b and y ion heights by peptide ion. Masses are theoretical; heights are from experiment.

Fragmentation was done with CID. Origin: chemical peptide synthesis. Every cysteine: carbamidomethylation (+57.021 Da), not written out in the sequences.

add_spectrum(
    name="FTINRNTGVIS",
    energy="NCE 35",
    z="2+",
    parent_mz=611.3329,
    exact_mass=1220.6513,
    masses=[219.13,249.12,375.22,452.74,476.27,487.27,502.27,537.80,558.81,590.31,632.35,746.42,847.44,860.46,904.46,973.54,1003.53],
    heights=[19.0,2.0,1.0,2.0,8.0,5.0,46.0,1.0,100.0,2.0,5.0,8.0,9.0,7.0,5.0,5.0,96.0],
    ann=["y2","b2","y4","b8++","y5","y9++","b9++","y10++","b10++","y6","b5","y7","b7","y8","b8","y9","b9"]
)

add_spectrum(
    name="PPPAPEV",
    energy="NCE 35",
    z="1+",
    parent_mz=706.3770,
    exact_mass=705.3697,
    masses=[247.13,344.18,363.20,415.22,460.26,512.27,589.30,609.32],
    heights=[1.0,61.0,39.0,5.0,2.0,30.0,19.0,100.0],
    ann=["y2","y3","b4","y4","b5","y5","b6","y6"]
)

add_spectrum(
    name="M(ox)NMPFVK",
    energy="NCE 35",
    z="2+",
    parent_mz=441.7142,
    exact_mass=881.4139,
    masses=[147.11,246.18,262.09,311.18,393.25,490.18,621.34,637.25,735.39,736.32],
    heights=[20.0,12.0,42.0,1.0,49.0,100.0,56.0,8.0,12.0,40.0],
    ann=["y1","y2","b2","y5++","y3","b4","y5","b5","y6","b6"]
)

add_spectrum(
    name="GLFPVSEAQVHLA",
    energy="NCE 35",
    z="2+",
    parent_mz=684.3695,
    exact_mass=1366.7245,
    masses=[318.18,340.20,439.27,514.30,525.78,567.32,583.30,599.32,601.33,638.36,639.85,655.86,730.38,767.40,801.41,854.44,929.47,953.51,1028.54,1050.56],
    heights=[6.0,4.0,3.0,4.0,100.0,8.0,3.0,34.0,4.0,8.0,8.0,2.0,4.0,5.0,8.0,14.0,4.0,5.0,6.0,44.0],
    ann=["b3","y3","y4","b5","y10++","y5","b11++","y11++","b6","y6","b12++","y12++","b7","y7","b8","y8","b9","y9","b10","y10"]
)

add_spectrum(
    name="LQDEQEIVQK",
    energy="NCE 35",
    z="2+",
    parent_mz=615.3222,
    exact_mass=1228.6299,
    masses=[242.15,275.17,357.18,372.72,374.24,486.22,487.32,558.78,743.32,744.43,856.40,873.47,955.47,988.49,1083.53],
    heights=[22.0,8.0,8.0,2.0,25.0,7.0,15.0,8.0,7.0,16.0,14.0,13.0,10.0,100.0,11.0],
    ann=["b2","y2","b3","y6++","y3","b4","y4","y9++","b6","y6","b7","y7","b8","y8","b9"]
)

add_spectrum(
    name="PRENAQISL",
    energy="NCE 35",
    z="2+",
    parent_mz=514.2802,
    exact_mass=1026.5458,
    masses=[219.13,254.16,284.65,332.22,348.67,383.20,405.22,448.73,460.28,465.75,497.25,568.28,696.34,809.43,896.46],
    heights=[53.0,4.0,1.0,12.0,25.0,14.0,40.0,92.0,5.0,1.0,9.0,9.0,55.0,100.0,7.0],
    ann=["y2","b2","b5++","y3","b6++","b3","b7++","b8++","y4","y8++","b4","b5","b6","b7","b8"]
)

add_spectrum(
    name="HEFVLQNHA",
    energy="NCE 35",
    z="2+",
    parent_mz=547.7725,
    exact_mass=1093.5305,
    masses=[227.11,235.11,257.13,267.11,341.16,414.18,434.72,469.22,503.25,513.25,582.30,626.33,681.37,754.39,828.44,868.43,957.48],
    heights=[5.0,2.0,2.0,27.0,6.0,11.0,3.0,8.0,100.0,15.0,15.0,4.0,14.0,8.0,44.0,20.0,14.0],
    ann=["y2","y4++","b4++","b2","y3","b3","b7++","y4","b8++","b4","y5","b5","y6","b6","y7","b7","y8"]
)

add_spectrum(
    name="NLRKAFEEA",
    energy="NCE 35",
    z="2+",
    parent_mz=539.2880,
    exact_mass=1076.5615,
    masses=[219.10,228.13,348.14,365.72,384.24,425.72,430.24,482.27,495.21,512.33,566.25,583.37,694.34,730.44,850.44,859.48,963.53],
    heights=[5.0,3.0,5.0,4.0,8.0,5.0,18.0,14.0,100.0,19.0,3.0,15.0,22.0,17.0,3.0,23.0,2.0],
    ann=["y2","b2","y3","b6++","b3","y7++","b7++","y8++","y4","b4","y5","b5","y6","b6","y7","b7","y8"]
)

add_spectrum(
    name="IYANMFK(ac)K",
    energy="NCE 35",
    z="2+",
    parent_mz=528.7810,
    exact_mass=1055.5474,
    masses=[277.15,317.22,348.19,390.71,462.23,464.29,472.24,593.28,595.33,709.37,740.34,780.41,910.45,943.47],
    heights=[27.0,4.0,8.0,2.0,3.0,16.0,6.0,5.0,7.0,21.0,1.0,100.0,8.0,11.0],
    ann=["b2","y2","b3","y6++","b4","y3","y7++","b5","y4","y5","b6","y6","b7","y7"]
)

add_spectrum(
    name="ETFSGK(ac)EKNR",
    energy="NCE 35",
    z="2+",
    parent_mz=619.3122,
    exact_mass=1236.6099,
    masses=[231.10,289.16,358.71,378.17,387.22,417.26,430.73,465.20,504.27,522.22,532.26,546.30,554.79,692.33,716.40,773.43,821.37,860.46,949.46,1007.53,1063.51],
    heights=[2.0,18.0,2.0,4.0,9.0,35.0,28.0,2.0,100.0,2.0,2.0,32.0,69.0,3.0,10.0,43.0,8.0,55.0,1.0,20.0,7.0],
    ann=["b2","y2","y5++","b3","y6++","y3","y7++","b4","y8++","b5","b9++","y4","y9++","b6","y5","y6","b7","y7","b8","y8","b9"]
)

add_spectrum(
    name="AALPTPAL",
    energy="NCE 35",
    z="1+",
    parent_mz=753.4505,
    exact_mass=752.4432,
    masses=[300.19,454.27,498.29,551.32,611.38,622.36],
    heights=[28.0,16.0,100.0,1.0,13.0,16.0],
    ann=["y3","b5","y5","b6","y6","b7"]
)

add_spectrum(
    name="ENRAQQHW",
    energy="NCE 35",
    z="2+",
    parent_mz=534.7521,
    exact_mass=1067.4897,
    masses=[205.10,300.15,342.16,364.18,400.19,413.21,432.71,470.21,598.27,599.29,669.31,727.35,825.41,864.41],
    heights=[22.0,1.0,29.0,1.0,4.0,16.0,100.0,59.0,7.0,15.0,6.0,53.0,4.0,27.0],
    ann=["y1","b5++","y2","b6++","b3","y6++","b7++","y3","y4","b5","y5","b6","y6","b7"]
)